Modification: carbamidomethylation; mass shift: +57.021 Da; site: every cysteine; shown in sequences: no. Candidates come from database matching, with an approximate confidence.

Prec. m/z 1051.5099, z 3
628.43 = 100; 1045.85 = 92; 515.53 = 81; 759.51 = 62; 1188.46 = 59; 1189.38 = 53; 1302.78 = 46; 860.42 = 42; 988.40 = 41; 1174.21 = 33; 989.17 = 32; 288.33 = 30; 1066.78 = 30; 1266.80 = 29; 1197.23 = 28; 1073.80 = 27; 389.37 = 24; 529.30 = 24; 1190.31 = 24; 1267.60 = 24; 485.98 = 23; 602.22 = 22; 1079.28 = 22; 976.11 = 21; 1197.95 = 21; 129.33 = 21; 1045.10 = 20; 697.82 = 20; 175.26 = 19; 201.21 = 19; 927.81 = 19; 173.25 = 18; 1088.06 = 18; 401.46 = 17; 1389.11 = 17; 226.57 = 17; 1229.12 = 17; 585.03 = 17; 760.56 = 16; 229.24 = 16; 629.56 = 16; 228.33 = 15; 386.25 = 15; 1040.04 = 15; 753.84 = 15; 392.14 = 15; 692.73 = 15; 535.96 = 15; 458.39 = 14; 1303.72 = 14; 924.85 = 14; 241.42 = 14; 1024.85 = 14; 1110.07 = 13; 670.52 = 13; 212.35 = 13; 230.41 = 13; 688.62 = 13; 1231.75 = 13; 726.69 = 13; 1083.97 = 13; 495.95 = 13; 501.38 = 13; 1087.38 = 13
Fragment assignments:
  175.26 y1
  201.21 a2 or y3++
  229.24 b2
  288.33 y2
  389.37 b3
  401.46 y3
  515.53 y4
  602.22 b5-H2O
  628.43 y5
  629.56 y5 M+1
  759.51 y6
  760.56 y6 M+1
  860.42 y7
  988.40 y8
  1174.21 y20++
  1188.46 y10
  1189.38 y10 M+1
  1197.23 b21++
  1266.80 y22++
Top candidate: LDCCAGQDSLEKQEESITVQTMINILR isolated at M+1, 0.80

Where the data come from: Biological source: Mus musculus. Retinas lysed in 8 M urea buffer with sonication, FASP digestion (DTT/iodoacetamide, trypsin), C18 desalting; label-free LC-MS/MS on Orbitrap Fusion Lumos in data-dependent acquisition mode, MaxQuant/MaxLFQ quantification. Conditions of this sample: material: retina; genotype: RhoP23H/WT heterozygous; health: retinitis pigmentosa model (autosomal dominant). Peptides were produced with trypsin as the protease. Mass spectrometer Orbitrap Fusion Lumos, fragmentation HCD. Fragment masses are of low resolution, good to about 0.5 m/z.